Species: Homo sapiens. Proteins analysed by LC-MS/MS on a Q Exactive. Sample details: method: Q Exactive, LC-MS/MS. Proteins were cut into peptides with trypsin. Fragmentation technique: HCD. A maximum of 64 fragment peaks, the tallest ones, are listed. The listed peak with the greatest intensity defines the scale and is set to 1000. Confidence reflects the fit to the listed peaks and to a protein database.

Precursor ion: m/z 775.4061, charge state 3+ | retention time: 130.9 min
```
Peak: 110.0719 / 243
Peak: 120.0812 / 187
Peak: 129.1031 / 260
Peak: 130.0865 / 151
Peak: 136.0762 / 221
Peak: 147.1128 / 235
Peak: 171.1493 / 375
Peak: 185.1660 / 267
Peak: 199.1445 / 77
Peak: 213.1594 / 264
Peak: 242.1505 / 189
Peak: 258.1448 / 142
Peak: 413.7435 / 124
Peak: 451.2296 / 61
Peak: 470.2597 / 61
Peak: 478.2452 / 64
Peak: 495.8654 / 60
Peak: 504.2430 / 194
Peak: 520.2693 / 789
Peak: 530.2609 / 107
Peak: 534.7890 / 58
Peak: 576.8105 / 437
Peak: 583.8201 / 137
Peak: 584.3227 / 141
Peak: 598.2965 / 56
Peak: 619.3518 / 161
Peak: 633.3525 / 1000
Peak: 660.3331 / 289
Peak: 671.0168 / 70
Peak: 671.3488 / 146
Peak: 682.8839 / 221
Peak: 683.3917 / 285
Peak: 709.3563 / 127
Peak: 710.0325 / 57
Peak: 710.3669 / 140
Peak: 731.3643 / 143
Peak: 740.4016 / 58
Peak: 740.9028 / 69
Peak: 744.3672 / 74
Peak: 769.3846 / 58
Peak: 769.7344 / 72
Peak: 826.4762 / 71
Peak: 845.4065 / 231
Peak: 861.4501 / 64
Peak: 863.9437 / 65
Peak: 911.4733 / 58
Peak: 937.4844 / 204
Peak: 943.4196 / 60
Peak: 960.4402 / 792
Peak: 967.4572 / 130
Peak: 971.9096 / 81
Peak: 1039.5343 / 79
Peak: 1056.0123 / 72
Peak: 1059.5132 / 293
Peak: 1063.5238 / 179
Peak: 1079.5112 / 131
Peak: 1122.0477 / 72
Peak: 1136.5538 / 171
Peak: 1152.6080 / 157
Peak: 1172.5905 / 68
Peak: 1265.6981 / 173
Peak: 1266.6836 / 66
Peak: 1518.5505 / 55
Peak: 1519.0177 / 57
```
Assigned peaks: 147.1128 y1 +K | 504.2430 y4 +NNE | 660.3331 y6 +GV | 731.3643 y7 +A | 845.4065 y8 +N | 960.4402 y9 +N[Deamidated] | 1059.5132 y10 +V | 530.2609 y10++ | 1172.5905 y11 +L | 863.9437 y16++ | 937.4844 y17++ +F | 671.0168 y18+++ +H | 1063.5238 y19++ +D | 709.3563 y19+++ | 199.1445 b2 +VV | 451.2296 b4 +DH | 598.2965 b5 +F | 1039.5343 b9 | 520.2693 b9++ | 1152.6080 b10 +I | 576.8105 b10++ | 1265.6981 b11 +L | 633.3525 b11++ | 682.8839 b12++ +V | 740.4016 b13++ +N[Deamidated] | 861.4501 b16++ +NAG | 129.1031 y1-H2O | 130.0865 y1-NH3 | 258.1448 y2-H2O | 943.4196 y9-NH3 | 171.1493 a2 | 769.7344 parent-NH3+++ | 185.1660 int LV-CO | 213.1594 int LV | 110.0719 imm(H) | 120.0812 imm(F) | 671.3488 y18+++ iso1 | 683.3917 b12++ iso1 | 740.9028 b13++ iso1
Interpretation: VVDHFGRLDILVN[Deamidated]NAGVNNEK
Confidence: very high
Modifications: deamidation on N13
Molecular formula: C101H162N30O33
Precursor mass error: +1.9 ppm
Explained intensity: 78%
From protein: 15-hydroxyprostaglandin dehydrogenase [NAD(+)] (HPGD, P15428)
Location: 78-98
Protein's organism: Homo sapiens
Observed mass: 2323.196 Da